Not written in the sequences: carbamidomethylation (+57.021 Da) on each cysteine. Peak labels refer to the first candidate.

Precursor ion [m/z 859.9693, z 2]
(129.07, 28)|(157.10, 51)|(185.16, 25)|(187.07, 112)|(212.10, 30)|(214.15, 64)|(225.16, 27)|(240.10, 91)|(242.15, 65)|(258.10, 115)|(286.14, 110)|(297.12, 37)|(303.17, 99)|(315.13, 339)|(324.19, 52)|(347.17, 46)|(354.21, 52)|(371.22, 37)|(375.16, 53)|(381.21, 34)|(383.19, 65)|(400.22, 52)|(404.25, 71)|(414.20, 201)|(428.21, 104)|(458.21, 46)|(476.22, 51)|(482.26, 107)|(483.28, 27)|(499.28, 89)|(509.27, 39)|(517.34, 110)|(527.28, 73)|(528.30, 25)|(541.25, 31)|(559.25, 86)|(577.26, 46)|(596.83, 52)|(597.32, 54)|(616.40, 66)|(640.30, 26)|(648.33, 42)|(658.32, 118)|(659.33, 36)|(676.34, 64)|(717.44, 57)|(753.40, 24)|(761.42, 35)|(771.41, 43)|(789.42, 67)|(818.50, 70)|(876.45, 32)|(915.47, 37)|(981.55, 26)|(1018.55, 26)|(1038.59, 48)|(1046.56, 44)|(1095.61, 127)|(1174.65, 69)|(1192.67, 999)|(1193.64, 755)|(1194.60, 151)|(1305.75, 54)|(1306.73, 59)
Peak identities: 157.10 b2; 212.10 int. PGG; 286.14 b3; 297.12 int. GEQ-H2O; 315.13 int. GEQ; 375.16 int. PGGY; 404.25 y4; 414.20 b4; 428.21 int. GEQL; 476.22 int. PGGYT; 509.27 b5-H2O; 517.34 y5; 527.28 b5; 577.26 int. PGGYTT; 596.83 y12(2+); 616.40 y6; 717.44 y7; 818.50 y8; 981.55 y9; 1038.59 y10; 1095.61 y11; 1174.65 y12-H2O; 1192.67 y12; 1305.75 y13
Suggested sequence: VGEQLPGGYTTVLSGLK
Assignment confidence: confident
Modified residues: none
Molecular formula: C77H127N19O25
Monoisotopic mass: 1717.9251 Da
Explained intensity: 49%
Bond coverage: 12 of 16
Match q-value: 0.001
Neutral mass: 1717.924 Da

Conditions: The enzyme used for digestion was trypsin. MS/MS acquired on LTQ Orbitrap.